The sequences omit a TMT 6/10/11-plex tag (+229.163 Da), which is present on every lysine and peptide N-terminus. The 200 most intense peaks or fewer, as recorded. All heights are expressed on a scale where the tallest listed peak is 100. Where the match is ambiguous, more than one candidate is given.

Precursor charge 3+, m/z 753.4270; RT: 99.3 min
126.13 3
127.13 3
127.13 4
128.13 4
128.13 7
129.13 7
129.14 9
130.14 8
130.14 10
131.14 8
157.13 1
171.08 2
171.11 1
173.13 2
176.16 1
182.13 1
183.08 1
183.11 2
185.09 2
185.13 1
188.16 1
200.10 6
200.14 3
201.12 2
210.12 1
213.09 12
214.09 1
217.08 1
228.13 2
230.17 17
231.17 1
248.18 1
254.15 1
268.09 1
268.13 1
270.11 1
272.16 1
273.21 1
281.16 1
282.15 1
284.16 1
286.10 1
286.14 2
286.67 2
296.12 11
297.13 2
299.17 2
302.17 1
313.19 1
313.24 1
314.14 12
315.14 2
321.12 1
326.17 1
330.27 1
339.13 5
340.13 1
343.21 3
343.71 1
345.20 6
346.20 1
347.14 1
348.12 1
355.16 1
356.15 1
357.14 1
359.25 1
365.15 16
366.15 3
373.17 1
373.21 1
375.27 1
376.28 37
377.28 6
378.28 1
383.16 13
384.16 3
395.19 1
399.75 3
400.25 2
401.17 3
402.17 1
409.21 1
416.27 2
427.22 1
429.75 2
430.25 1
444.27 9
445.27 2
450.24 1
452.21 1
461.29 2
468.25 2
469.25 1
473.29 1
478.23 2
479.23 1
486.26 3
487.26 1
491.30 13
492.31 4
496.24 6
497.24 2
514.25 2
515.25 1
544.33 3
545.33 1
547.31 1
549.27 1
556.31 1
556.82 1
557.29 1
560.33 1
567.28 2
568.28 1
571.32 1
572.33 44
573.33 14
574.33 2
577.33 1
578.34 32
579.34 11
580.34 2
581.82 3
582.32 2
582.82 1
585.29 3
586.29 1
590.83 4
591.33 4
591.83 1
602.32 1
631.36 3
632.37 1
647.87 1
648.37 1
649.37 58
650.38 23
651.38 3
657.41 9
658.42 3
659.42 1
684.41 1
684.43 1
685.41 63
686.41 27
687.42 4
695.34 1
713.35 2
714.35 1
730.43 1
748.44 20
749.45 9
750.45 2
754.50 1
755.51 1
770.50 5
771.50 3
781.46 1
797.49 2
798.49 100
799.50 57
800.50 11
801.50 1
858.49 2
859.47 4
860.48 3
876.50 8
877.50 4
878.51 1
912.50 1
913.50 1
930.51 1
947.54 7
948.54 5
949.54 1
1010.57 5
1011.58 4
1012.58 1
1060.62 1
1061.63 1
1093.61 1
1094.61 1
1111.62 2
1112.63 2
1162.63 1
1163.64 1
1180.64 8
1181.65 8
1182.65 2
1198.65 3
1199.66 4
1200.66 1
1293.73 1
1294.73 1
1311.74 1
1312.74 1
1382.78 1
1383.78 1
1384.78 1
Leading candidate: DVQILPDTSLAQVASDK, probability 0.99
Elemental formula: C93[13C]8H170N22[15N]2O33; Intensity explained: 86%; Protein match: Protein dj-1beta (dj-1beta, Q9VA37); Taxon: Drosophila melanogaster; Precursor neutral mass: 2257.259 Da
Marked peaks: 376.28: y1 | 491.30: y2 | 578.34: y3 | 649.37: y4 | 748.44: y5 | 876.50: y6 | 947.54: y7 | 1060.62: y8 | 345.20: b1 | 444.27: b2 | 572.33: b3 | 685.41: b4 | 798.49: b5 | 1010.57: b7 | 1111.62: b8 | 1198.65: b9 | 1311.74: b10 | 1382.78: b11 | 359.25: y1-NH3 | 473.29: y2-H2O | 560.33: y3-H2O | 281.16: y3-NH3^2 | 631.36: y4-H2O | 730.43: y5-H2O | 858.49: y6-H2O | 859.47: y6-NH3 | 429.75: y6-H2O^2 | 930.51: y7-NH3 | 781.46: b5-NH3 | 1093.61: b8-H2O | 1180.64: b9-H2O | 1293.73: b10-H2O | 416.27: a2 | 544.33: a3 | 657.41: a4 | 770.50: a5 | 157.13: internal-LA-CO | 171.11: internal-VA | 173.13: internal-SL-CO | 183.11: internal-SL-H2O | 185.09: internal-PD-CO | 185.13: internal-LA | 200.10: internal-AQ | 200.14: internal-VQ-CO | 201.12: internal-SL | 213.09: internal-PD | 217.08: internal-DT | 228.13: internal-VQ | 254.15: internal-SLA-H2O | 272.16: internal-SLA | 284.16: internal-TSL-H2O | 296.12: internal-PDT-H2O | 299.17: internal-AQV | 302.17: internal-TSL | 313.19: internal-LAQ | 314.14: internal-PDT | 326.17: internal-LPD | 373.17: internal-VASD | 373.21: internal-TSLA | 401.17: internal-PDTS | 427.22: internal-LPDT | 514.25: internal-PDTSL | 585.29: internal-PDTSLA | 230.17: intact tag | 126.13: reporter | 127.13: reporter | 127.13: reporter | 128.13: reporter | 128.13: reporter | 129.13: reporter | 129.14: reporter | 130.14: reporter | 130.14: reporter | 131.14: reporter | 214.09: internal-PD iso1 | 231.17: intact tag iso1 | 297.13: internal-PDT-H2O iso1 | 315.14: internal-PDT iso1 | 346.20: b1 iso1 | 377.28: y1 iso1 | 378.28: y1 iso2 | 402.17: internal-PDTS iso1 | 430.25: y6-H2O^2 iso1 | 445.27: b2 iso1 | 492.31: y2 iso1 | 515.25: internal-PDTSL iso1 | 545.33: a3 iso1 | 573.33: b3 iso1 | 574.33: b3 iso2 | 579.34: y3 iso1 | 580.34: y3 iso2 | 586.29: internal-PDTSLA iso1 | 632.37: y4-H2O iso1 | 650.38: y4 iso1 | 651.38: y4 iso2 | 658.42: a4 iso1 | 659.42: a4 iso2 | 686.41: b4 iso1 | 687.42: b4 iso2 | 749.45: y5 iso1 | 750.45: y5 iso2 | 771.50: a5 iso1 | 799.50: b5 iso1 | 800.50: b5 iso2 | 801.50: b5 iso3 | 860.48: y6-NH3 iso1 | 877.50: y6 iso1 | 878.51: y6 iso2 | 948.54: y7 iso1 | 949.54: y7 iso2 | 1011.58: b7 iso1 | 1012.58: b7 iso2 | 1061.63: y8 iso1 | 1094.61: b8-H2O iso1 | 1112.63: b8 iso1 | 1181.65: b9-H2O iso1 | 1182.65: b9-H2O iso2 | 1199.66: b9 iso1 | 1200.66: b9 iso2 | 1294.73: b10-H2O iso1 | 1312.74: b10 iso1 | 1383.78: b11 iso1 | 1384.78: b11 iso2

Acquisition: The biological material was derived from Drosophila melanogaster. Sample conditions: run type: fraction series; strain: w1118; material: thorax (skeletal muscle), male; mixed conditions: age 1 week and 8 weeks; fraction: 15. The protease here was trypsin. Instrument used: Orbitrap Fusion. Fragmentation used: HCD.